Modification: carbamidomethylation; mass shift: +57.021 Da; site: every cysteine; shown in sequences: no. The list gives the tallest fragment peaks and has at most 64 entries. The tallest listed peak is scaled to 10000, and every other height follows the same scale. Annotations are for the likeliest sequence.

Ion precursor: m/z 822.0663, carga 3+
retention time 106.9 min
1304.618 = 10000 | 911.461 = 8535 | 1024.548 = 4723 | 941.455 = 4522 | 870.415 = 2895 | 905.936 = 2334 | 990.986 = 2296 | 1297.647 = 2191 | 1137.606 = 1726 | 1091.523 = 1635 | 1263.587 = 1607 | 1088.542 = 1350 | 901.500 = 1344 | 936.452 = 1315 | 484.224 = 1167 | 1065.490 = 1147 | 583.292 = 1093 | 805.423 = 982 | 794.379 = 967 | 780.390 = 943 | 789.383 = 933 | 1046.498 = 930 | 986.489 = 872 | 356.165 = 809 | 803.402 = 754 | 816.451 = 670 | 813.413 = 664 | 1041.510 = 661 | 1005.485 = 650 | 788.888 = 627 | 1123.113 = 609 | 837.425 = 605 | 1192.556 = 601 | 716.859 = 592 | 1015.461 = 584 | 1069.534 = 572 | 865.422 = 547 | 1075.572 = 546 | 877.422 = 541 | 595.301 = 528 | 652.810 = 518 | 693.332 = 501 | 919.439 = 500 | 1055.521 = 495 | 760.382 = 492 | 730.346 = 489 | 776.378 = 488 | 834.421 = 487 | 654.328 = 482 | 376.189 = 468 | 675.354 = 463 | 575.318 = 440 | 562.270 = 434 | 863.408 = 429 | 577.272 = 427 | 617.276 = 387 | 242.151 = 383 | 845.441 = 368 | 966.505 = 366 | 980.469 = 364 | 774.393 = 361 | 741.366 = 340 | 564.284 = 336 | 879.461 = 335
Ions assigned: y4 at 564.284; y5 at 693.332; y6 at 794.379; y7 at 865.422; y8 at 936.452; y9 at 1065.490; y12 at 1304.618; y12++ at 652.810; y13++ at 716.859; y14++ at 760.382; y15++ at 788.888; y16++ at 870.415; y17++ at 905.936; y18++ at 941.455; y19++ at 990.986; y20++ at 1046.498; b4 at 484.224; b5 at 583.292; b6 at 654.328; b10-NH3 at 1015.461; b18-H2O++ at 877.422; VAA internal at 242.151; y15++ iso1 at 789.383
Best candidate: CVIQ[-17.0265]VAAYGSKPAAEAATEKECK
Reliability: 70%
Measured neutral mass: 2463.177 Da

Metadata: Species listed for the study: Homo sapiens and Toxoplasma gondii RH. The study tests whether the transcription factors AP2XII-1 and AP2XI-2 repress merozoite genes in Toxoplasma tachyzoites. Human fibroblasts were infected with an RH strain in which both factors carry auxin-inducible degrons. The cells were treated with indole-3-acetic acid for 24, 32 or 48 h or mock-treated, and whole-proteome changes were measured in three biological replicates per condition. Sample conditions: strain: RH AP2XII-1 mAID / AP2XI-2 mAID; material: infected human foreskin fibroblast cells; genotype: AP2XII-1 and AP2XI-2 conditional double knockdown (auxin-inducible degron); treatment: indole-3-acetic acid (AP2 depletion); time: 48 h; medium: DMEM with 10% fetal bovine serum. Cleaved with trypsin. Measurements were performed with Q Exactive HF as the instrument.